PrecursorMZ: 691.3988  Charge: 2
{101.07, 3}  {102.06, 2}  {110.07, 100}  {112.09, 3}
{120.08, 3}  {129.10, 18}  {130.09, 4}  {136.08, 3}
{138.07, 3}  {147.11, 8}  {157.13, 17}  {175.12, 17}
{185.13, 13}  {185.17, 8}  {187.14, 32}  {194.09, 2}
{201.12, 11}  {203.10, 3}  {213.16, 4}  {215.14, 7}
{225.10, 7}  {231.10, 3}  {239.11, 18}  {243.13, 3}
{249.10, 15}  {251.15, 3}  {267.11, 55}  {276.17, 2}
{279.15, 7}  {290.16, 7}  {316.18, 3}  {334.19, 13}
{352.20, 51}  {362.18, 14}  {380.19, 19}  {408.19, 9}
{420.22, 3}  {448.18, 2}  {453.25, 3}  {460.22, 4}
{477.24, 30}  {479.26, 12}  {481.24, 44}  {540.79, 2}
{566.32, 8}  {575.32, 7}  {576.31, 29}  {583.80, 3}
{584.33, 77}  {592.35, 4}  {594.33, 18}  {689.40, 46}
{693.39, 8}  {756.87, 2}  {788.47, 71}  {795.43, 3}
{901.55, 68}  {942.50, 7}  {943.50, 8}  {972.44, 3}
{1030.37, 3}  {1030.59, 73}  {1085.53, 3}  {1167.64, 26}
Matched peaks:
- y1, 175.12
- y2, 276.17
- y4, 420.22
- y5, 477.24
- y6, 576.31
- y7, 689.40
- y8, 788.47
- y9, 901.55
- y10, 1030.59
- y11, 1167.64
- y11^2+, 584.33
- b2, 215.14
- b3, 352.20
- b4, 481.24
- b5, 594.33
- b6, 693.39
- y5-NH3, 460.22
- b3-H2O, 334.19
- a2, 187.14
- a4, 453.25
- internal IV-CO, 185.17
- internal IV, 213.16
- internal HE-CO, 239.11
- internal EI, 243.13
- internal HE-H2O, 249.10
- internal IH, 251.15
- internal HE, 267.11
- internal IHE-H2O, 362.18
- internal IHE, 380.19
- internal HEIV, 479.26
- immonium E, 102.06
- immonium H, 110.07
- immonium R-NH3, 112.09
Peptide call: TIHEIVLVGGSTR (prob. 99%)
Formula: C60H104N18O19
Matched intensity: 83%
From protein: Heat shock cognate 70 kDa protein 2 (hspE-1, Q557E0)
Protein positions: 329-341
Protein's organism: Dictyostelium discoideum
Order not fixed by the main ion series: T1-I2, G10-S11

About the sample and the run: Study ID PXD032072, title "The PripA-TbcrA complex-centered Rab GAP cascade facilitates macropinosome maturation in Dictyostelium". The sample is from Dictyostelium discoideum. Protease for the digest: trypsin. Mass spectrometer Q Exactive, fragmentation HCD.